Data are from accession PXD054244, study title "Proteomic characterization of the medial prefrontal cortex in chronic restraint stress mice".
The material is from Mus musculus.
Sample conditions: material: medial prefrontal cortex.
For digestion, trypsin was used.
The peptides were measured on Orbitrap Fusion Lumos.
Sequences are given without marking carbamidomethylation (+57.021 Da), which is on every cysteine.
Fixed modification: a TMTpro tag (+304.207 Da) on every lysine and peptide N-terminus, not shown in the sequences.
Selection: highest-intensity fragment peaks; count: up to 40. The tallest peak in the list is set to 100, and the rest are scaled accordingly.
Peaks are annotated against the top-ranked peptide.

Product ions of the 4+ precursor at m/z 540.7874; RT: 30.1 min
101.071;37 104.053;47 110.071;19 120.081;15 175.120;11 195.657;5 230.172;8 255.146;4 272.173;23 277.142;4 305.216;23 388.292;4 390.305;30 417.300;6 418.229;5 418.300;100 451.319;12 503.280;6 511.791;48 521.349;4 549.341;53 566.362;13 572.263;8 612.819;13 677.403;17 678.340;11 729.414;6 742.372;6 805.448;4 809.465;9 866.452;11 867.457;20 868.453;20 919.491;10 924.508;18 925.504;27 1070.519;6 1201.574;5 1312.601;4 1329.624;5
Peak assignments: 451.319 is y1+ | 729.414 is y3+ | 511.791 is y5++ | 612.819 is y7++ | 678.340 is y8++ | 742.372 is y9++ | 418.300 is b1+ | 549.341 is b2+ | 677.403 is b3+ | 503.280 is y5-NH3++ | 390.305 is a1+ | 521.349 is a2+ | 572.263 is internal DHRY | 101.071 is imm(Q) | 104.053 is imm(M) | 110.071 is imm(H) | 305.216 is intact tag
Candidates:
  IMQQMSDHRYDK: confident
Modifications: only the fixed ones | Chemical formula: C80[13C]14H152N22[15N]4O27S2 | Theoretical neutral mass: 2159.1113 Da | Intensity explained: 65% | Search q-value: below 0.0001 | Observed mass: 2159.120 Da